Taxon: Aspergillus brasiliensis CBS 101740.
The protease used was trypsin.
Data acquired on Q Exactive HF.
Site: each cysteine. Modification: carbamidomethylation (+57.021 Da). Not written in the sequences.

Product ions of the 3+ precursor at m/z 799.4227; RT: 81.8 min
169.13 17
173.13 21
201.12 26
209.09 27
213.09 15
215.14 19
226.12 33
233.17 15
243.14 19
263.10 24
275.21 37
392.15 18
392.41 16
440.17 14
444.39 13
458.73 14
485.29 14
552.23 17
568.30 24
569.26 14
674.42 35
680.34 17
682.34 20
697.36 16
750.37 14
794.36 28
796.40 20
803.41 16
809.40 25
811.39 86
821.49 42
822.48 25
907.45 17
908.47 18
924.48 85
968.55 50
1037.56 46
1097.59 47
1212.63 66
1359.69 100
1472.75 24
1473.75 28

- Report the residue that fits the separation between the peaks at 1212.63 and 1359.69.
  The gap is 147.06, which matches phenylalanine (F), residue mass 147.07.

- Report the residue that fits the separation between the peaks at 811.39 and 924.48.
  Gap of 113.09 observed, consistent with residue mass 113.08 for leucine or isoleucine (L/I).

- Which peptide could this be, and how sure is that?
  KNPDLENLLFDEFFNTAIKK, very strong

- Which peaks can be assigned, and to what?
  internal PD 213.09 | b2-NH3 226.12 | b2 243.14 | internal FD 263.10 | y2 275.21 | b5 568.30 | internal PDLEN 569.26 | y6 674.42 | y11++ 680.34 | internal PDLENL 682.34 | b6 697.36 | b7-NH3 794.36 | b7 811.39 | y7 821.49 | b8-NH3 907.45 | b8 924.48 | y8 968.55 | b9 1037.56 | y9 1097.59 | y10 1212.63 | y11 1359.69 | y12 1472.75 | y12 iso1 1473.75

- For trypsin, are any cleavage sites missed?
  2, after K1 and K19.

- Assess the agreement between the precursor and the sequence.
  The calculated value is m/z 799.4214, and the resulting error is +1.6 ppm.

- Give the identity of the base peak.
  The ion y11 gives the peak at m/z 1359.69; it corresponds to the last 11 residues (FDEFFNTAIKK), charge 1+.

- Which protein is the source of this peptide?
  6-phosphogluconate dehydrogenase, decarboxylating (ASPBRDRAFT_70964, A0A1L9V0W5), residues 400 to 419.